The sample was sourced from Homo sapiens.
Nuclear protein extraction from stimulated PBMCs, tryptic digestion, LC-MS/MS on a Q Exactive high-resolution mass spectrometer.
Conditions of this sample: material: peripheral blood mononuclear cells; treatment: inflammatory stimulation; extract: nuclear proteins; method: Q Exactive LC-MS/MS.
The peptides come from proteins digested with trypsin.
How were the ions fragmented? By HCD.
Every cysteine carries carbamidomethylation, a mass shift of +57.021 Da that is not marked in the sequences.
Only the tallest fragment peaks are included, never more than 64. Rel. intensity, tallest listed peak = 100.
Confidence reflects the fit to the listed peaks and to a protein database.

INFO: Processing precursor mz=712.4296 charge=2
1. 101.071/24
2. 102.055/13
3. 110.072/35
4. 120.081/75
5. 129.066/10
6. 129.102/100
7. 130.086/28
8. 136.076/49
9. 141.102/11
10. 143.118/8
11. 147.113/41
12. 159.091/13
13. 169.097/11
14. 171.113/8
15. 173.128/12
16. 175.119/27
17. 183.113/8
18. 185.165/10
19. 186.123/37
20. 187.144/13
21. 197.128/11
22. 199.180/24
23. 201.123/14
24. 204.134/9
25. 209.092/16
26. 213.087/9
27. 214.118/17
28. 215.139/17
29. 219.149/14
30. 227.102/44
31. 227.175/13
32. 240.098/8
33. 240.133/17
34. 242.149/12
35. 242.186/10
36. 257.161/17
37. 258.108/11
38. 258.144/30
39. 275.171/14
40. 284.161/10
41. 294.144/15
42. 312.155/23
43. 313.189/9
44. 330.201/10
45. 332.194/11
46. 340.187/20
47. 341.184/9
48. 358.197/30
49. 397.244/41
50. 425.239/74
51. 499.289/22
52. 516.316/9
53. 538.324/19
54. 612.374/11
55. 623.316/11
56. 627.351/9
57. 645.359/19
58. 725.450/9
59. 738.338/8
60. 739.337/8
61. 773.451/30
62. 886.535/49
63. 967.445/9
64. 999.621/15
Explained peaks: [(101.071, "imm(Q)"), (102.055, "imm(E)"), (129.102, "y1-H2O"), (130.086, "y1-NH3"), (147.113, "y1"), (257.161, "y2-H2O"), (258.144, "y2-NH3"), (275.171, "y2"), (284.161, "a3"), (294.144, "b3-H2O"), (312.155, "b3"), (397.244, "a4"), (425.239, "b4"), (499.289, "y4-NH3"), (516.316, "y4"), (538.324, "b5"), (627.351, "y5-H2O"), (645.359, "y5"), (773.451, "y6"), (886.535, "y7"), (999.621, "y8")]
Likeliest peptide: (-17.03)-QSILILKEQIQK, near certain
Elemental formula: C65H114N16O19; Bond coverage: 8 of 11; Neutral mass: 1422.845 Da; Order not fixed by the main ion series: Q1-I3, Q9-I10